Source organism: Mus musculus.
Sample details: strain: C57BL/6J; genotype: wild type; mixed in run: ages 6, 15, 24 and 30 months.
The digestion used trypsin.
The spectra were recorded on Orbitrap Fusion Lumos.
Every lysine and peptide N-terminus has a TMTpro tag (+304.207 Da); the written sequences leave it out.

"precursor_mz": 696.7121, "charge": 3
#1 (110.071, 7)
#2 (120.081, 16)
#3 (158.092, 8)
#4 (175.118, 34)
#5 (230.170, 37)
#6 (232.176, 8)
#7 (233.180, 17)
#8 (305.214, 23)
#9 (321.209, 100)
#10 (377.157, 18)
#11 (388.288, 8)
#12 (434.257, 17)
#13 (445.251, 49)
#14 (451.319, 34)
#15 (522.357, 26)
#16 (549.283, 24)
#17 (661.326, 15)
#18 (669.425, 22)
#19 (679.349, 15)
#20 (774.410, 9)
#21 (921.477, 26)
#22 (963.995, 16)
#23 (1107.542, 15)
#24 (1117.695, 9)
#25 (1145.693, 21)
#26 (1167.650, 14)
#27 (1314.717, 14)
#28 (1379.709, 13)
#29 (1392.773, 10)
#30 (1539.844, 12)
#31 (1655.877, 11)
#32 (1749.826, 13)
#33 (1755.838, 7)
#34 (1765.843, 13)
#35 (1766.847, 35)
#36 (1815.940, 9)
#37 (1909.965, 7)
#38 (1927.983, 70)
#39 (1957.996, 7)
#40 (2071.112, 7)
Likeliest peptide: EDKGEFLSEGGGVR [very high, 99%]
Modified residues: only the fixed ones
Formula: C78[13C]14H148N20[15N]4O30
Monoisotopic mass: 2087.1144 Da
Intensity explained: 34%
Bond coverage: 8 of 13
Protein match: Fibrinogen alpha chain (Fga, E9PV24)
Protein positions: 23-36
Residues the ladder does not order: G4-E5, S8-E9, G10-V13
Marked peaks:
#1 (110.071, 7) "n/a"
#2 (120.081, 16) "imm. F"
#3 (158.092, 8) "y1-NH3"
#4 (175.118, 34) "y1"
#5 (230.170, 37) "n/a"
#6 (232.176, 8) "n/a"
#7 (233.180, 17) "n/a"
#8 (305.214, 23) "intact tag"
#9 (321.209, 100) "n/a"
#10 (377.157, 18) "n/a"
#11 (388.288, 8) "n/a"
#12 (434.257, 17) "b1"
#13 (445.251, 49) "y5"
#14 (451.319, 34) "n/a"
#15 (522.357, 26) "n/a"
#16 (549.283, 24) "b2"
#17 (661.326, 15) "y7"
#18 (669.425, 22) "n/a"
#19 (679.349, 15) "n/a"
#20 (774.410, 9) "y8"
#21 (921.477, 26) "y9"
#22 (963.995, 16) "n/a"
#23 (1107.542, 15) "y11"
#24 (1117.695, 9) "n/a"
#25 (1145.693, 21) "n/a"
#26 (1167.650, 14) "b5"
#27 (1314.717, 14) "b6"
#28 (1379.709, 13) "n/a"
#29 (1392.773, 10) "n/a"
#30 (1539.844, 12) "y12"
#31 (1655.877, 11) "n/a"
#32 (1749.826, 13) "n/a"
#33 (1755.838, 7) "n/a"
#34 (1765.843, 13) "n/a"
#35 (1766.847, 35) "n/a"
#36 (1815.940, 9) "n/a"
#37 (1909.965, 7) "n/a"
#38 (1927.983, 70) "n/a"
#39 (1957.996, 7) "n/a"
#40 (2071.112, 7) "n/a"